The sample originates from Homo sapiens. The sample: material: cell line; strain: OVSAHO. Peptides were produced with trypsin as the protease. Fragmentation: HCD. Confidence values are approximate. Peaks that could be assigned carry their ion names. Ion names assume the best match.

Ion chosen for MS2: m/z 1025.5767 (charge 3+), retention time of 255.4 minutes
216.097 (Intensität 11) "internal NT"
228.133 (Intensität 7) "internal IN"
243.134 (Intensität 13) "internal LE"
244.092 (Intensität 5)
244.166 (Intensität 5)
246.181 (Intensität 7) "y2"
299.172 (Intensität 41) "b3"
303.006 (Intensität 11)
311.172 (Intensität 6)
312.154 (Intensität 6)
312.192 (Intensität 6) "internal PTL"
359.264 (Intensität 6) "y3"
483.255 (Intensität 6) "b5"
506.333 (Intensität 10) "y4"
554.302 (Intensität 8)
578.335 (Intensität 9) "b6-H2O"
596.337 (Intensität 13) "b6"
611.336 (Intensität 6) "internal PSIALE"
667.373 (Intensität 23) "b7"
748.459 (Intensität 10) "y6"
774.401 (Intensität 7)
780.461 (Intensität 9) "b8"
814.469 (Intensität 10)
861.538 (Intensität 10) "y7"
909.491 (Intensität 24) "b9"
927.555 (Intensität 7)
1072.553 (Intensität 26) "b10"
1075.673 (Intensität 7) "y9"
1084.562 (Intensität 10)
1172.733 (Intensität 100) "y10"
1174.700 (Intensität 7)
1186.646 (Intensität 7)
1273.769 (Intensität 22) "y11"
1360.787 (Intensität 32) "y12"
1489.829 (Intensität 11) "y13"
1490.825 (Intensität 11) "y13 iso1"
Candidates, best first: {"IGQPSIALEYINTAIESTPTLIELFLVK as its M+1 isotope": "strong"}
Molecular formula: C143H233N31O43
Explained intensity: 82%
Backbone bonds with an ion: 17 of 27
Protein match: N-alpha-acetyltransferase 15, NatA auxiliary subunit (NAA15, Q9BXJ9)
Measured neutral mass: 3073.708 Da (M+1 peak)